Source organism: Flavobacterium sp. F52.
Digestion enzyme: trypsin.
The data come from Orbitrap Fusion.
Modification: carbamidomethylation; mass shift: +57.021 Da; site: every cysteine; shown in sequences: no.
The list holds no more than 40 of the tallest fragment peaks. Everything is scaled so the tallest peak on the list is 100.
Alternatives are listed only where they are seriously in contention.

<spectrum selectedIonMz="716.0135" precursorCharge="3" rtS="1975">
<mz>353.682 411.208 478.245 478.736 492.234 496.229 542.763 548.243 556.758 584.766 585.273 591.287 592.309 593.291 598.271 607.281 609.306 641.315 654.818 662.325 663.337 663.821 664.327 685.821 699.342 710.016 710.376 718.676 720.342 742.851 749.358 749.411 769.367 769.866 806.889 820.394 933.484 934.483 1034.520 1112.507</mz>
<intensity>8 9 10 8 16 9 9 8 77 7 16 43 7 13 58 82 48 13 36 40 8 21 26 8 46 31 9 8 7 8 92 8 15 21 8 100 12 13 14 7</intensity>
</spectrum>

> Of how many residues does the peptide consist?
Its length is 19 residues.

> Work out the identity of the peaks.
353.682 b6^2+; 492.234 b8^2+; 496.229 b4; 548.243 b9-NH3^2+; 556.758 b9^2+; 591.287 y5; 598.271 b10-H2O^2+; 607.281 b10^2+; 609.306 b5; 654.818 b11-H2O^2+; 662.325 y6; 663.821 b11^2+; 664.327 b11^2+ isotope; 699.342 b12^2+; 710.016 p-H2O^3+; 742.851 b13^2+; 749.358 y7; 769.367 y14^2+; 769.866 b14-NH3^2+; 806.889 b15^2+; 820.394 b7; 933.484 y9; 934.483 y9 isotope; 1034.520 y10; 1112.507 b9

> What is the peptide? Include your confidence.
- SRHDLPNYETIASAGMDLR (0.99)

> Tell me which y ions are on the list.
y5, y6, y7, y9, y10 and y14.

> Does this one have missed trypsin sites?
1 (after R2).

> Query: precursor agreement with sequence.
Theoretical m/z 716.0164; mass error -4.0 ppm.